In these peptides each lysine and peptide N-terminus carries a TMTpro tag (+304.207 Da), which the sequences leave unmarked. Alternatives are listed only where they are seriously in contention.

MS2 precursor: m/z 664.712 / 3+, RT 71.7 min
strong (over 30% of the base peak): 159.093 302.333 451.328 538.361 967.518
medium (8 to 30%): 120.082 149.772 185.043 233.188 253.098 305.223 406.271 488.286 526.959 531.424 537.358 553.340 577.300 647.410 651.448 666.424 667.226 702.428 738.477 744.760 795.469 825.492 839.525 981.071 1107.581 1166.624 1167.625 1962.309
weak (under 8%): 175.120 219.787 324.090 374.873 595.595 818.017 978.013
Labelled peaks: immonium F = 120.082 | immonium W = 159.093 | b1 = 406.271 | y1 = 451.328 | y2 = 538.361 | b2 = 553.340 | y3 = 651.448 | b3 = 666.424 | y4 = 738.477 | b4 = 795.469 | y5 = 839.525 | b6 = 967.518
First choice: TFLEGDWTSLSK [0.99]
Chemical formula: C79[13C]14H144N16[15N]4O27
Backbone bonds with an ion: 10 of 11
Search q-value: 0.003
Protein match: Putative RNA-binding protein 15B (Rbm15b, Q6PHZ5)
Protein positions: 541-552
Order taken from the database: G5-D6

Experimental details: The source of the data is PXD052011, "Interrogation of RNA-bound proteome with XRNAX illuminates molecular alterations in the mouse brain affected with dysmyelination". In terms of species, the sample is from Mus musculus. Recorded for this sample: material: whole brain. Digestion of the proteins employed trypsin. Measured on Q Exactive HF-X (HCD).